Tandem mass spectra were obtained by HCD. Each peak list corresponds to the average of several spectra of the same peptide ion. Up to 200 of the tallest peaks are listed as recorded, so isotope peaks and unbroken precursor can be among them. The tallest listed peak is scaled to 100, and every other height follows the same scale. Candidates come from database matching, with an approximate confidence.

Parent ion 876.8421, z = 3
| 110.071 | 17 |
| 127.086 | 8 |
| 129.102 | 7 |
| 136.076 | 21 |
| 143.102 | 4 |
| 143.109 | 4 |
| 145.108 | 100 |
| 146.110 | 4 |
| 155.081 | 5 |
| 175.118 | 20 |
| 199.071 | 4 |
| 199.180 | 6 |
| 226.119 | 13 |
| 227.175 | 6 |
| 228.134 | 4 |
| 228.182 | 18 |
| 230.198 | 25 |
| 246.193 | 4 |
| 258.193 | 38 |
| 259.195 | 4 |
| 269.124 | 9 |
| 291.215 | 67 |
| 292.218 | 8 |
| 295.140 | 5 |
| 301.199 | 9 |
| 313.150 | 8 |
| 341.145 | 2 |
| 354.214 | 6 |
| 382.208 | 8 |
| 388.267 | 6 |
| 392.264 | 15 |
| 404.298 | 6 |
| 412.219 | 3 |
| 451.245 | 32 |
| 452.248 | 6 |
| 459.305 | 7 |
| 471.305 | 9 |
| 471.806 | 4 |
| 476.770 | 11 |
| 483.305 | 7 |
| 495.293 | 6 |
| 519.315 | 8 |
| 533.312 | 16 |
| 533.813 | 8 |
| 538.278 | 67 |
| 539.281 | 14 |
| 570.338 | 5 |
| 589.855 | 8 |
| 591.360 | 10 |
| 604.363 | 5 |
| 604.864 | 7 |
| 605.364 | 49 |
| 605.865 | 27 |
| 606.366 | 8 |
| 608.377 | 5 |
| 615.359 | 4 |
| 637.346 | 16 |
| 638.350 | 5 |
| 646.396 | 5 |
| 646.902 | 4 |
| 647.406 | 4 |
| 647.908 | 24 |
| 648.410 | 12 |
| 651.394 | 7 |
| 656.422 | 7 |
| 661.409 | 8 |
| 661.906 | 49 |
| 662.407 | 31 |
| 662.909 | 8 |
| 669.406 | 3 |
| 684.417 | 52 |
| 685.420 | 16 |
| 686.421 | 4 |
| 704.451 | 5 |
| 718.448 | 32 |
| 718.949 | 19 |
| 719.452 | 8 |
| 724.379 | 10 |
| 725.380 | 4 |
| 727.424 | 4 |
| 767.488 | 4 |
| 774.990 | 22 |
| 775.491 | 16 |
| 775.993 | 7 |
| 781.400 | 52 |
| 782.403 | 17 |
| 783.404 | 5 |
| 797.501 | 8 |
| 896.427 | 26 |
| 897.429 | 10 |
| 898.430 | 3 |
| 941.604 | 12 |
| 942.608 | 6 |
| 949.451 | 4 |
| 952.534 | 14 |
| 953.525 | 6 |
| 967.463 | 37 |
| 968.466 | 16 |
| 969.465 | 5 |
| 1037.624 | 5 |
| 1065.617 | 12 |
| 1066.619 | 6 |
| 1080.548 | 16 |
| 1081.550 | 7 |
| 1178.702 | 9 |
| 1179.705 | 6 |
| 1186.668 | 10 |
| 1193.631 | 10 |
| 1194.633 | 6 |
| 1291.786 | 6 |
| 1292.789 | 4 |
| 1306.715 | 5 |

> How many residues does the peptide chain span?
21 residues.

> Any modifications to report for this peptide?
Yes, record an iTRAQ 4-plex tag on the N-terminus, an iTRAQ 4-plex tag on K6, carbamidomethylation on C20 and an iTRAQ 4-plex tag on K21.

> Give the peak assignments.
{"127.09": "internal PG-CO", "145.11": "whole tag", "146.11": "whole tag 13C", "155.08": "internal PG", "199.18": "internal II-CO", "226.12": "internal PQ", "227.18": "internal II", "228.13": "internal NI", "230.20": "a1", "258.19": "b1", "259.20": "b1 13C", "269.12": "internal PGN", "291.22": "y1", "292.22": "y1 13C", "295.14": "internal PQS-H2O", "313.15": "internal PQS", "382.21": "internal PGNI", "412.22": "internal PQSV", "451.25": "y2", "452.25": "y2 13C", "459.31": "internal SVK[iTRAQ4plex]", "471.31": "b6²⁺", "471.81": "b6²⁺ 13C", "483.31": "b3", "495.29": "internal PGNII", "538.28": "y3", "539.28": "y3 13C", "570.34": "b4", "605.36": "b9²⁺", "605.87": "b9²⁺ 13C", "606.37": "b9²⁺ 13C2", "608.38": "internal PGNIIL", "637.35": "y4", "638.35": "y4 13C", "651.39": "b5-H2O", "661.91": "b10²⁺", "662.41": "b10²⁺ 13C", "662.91": "b10²⁺ 13C2", "669.41": "b5", "684.42": "internal PQSVK[iTRAQ4plex]", "685.42": "internal PQSVK[iTRAQ4plex] 13C", "686.42": "internal PQSVK[iTRAQ4plex] 13C2", "718.45": "b11²⁺", "718.95": "b11²⁺ 13C", "719.45": "b11²⁺ 13C2", "724.38": "y5", "725.38": "y5 13C", "774.99": "b12²⁺", "775.49": "b12²⁺ 13C", "775.99": "b12²⁺ 13C2", "781.40": "y6", "782.40": "y6 13C", "783.40": "y6 13C2", "896.43": "y7", "897.43": "y7 13C", "898.43": "y7 13C2", "941.60": "b6", "942.61": "b6 13C", "949.45": "y8-H2O", "967.46": "y8", "968.47": "y8 13C", "969.47": "y8 13C2", "1080.55": "y9", "1081.55": "y9 13C", "1193.63": "y10", "1194.63": "y10 13C", "1306.72": "y11"}

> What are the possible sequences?
[iTRAQ4plex]-LPQSVK[iTRAQ4plex]PGNIILIADGSVSC[Carbamidomethyl]K[iTRAQ4plex], high, 99%

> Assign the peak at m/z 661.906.
The ion at m/z 661.906 is b10²⁺, corresponding to the first 10 residues (LPQSVKPGNI), charge 2+.

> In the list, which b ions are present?
b1, b3, b4, b5, b6, b9, b10, b11 and b12.